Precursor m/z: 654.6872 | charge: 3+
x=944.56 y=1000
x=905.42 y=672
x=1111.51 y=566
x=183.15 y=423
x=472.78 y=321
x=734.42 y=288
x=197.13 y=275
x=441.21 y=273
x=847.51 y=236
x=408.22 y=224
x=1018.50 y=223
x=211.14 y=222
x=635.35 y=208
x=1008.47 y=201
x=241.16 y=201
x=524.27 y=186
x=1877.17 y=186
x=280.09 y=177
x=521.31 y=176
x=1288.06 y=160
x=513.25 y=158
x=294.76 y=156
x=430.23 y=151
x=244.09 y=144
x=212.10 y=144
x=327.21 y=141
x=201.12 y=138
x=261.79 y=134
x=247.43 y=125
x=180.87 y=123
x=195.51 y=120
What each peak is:
944.56 → y8
905.42 → b8
183.15 → int. LP-CO
472.78 → y8^2
734.42 → y6
847.51 → y7
408.22 → y3
1018.50 → b9
211.14 → int. LP
635.35 → y5
521.31 → y4
513.25 → b4
327.21 → int. LVN
201.12 → int. LS
Shortlist:
#1 FDHLSTFGLPLVNIFNK (99%)
Modifications: none
Error: -0.7 ppm
Matched intensity: 57%
Bonds covered: 8 of 16
Species: Saccharomyces cerevisiae
Residues whose order the peaks leave open: F1-L4, S5-G8, F15-K17

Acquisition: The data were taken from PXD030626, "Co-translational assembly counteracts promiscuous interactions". The sample material stems from Saccharomyces cerevisiae. The study asks whether structural motifs in yeast nucleoporins drive co-translational assembly of nuclear pore subcomplexes. Quantitative mass spectrometry of StrepII-tagged Nsp1 pull-downs compared complex composition between Nup57 wild-type and Nup57 mutant strains (alpha-beta domain deletion and CCS1 chimeras with Nup82). Recorded for this sample: material: affinity pull-down eluate. Digestion: trypsin. What were the spectra measured on? Orbitrap Fusion Lumos. Fragments with a clear isotope pattern were recalculated as singly charged ions.